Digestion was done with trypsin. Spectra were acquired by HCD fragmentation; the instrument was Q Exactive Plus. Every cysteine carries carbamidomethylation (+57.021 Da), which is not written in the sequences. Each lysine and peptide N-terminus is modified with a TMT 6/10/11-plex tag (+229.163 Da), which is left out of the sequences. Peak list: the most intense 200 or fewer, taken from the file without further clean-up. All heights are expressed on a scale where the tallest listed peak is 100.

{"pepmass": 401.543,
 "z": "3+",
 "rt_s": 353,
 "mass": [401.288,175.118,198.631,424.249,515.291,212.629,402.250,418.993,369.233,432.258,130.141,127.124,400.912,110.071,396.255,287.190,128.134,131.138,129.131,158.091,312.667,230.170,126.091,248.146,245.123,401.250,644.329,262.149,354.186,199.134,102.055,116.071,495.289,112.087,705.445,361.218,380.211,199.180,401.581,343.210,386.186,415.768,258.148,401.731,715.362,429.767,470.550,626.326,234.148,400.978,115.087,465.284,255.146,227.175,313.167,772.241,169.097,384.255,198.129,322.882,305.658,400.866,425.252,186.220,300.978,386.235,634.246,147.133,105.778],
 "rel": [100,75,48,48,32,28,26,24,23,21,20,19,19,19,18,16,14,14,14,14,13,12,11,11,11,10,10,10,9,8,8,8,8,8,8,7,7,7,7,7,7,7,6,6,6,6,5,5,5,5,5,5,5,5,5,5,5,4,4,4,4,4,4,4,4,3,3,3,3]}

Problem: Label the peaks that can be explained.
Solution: 175.12: y1 +R, 262.15: y2 +S, 361.22: y3 +V, 432.26: y4 +A, 287.19: b1 +G, 424.25: b2 +H, 212.63: b2²⁺, 495.29: b3 +A, 248.15: b3²⁺, 312.67: b4²⁺ +E, 386.19: b5²⁺ +M(ox), 158.09: y1-NH3, 245.12: y2-NH3, 343.21: y3-H2O, 515.29: y5-CH4SO, 396.26: a2, 380.21: p-CH4SO³⁺, 102.06: imm(E), 110.07: imm(H), 112.09: imm(R-NH3), 230.17: cleaved tag, 127.12: reporter, 128.13: reporter, 129.13: reporter, 130.14: reporter, 131.14: reporter, 313.17: b4²⁺ M+1, 425.25: b2 M+1

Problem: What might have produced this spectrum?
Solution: GHAEM(ox)AVSR
Estimated probability: 99%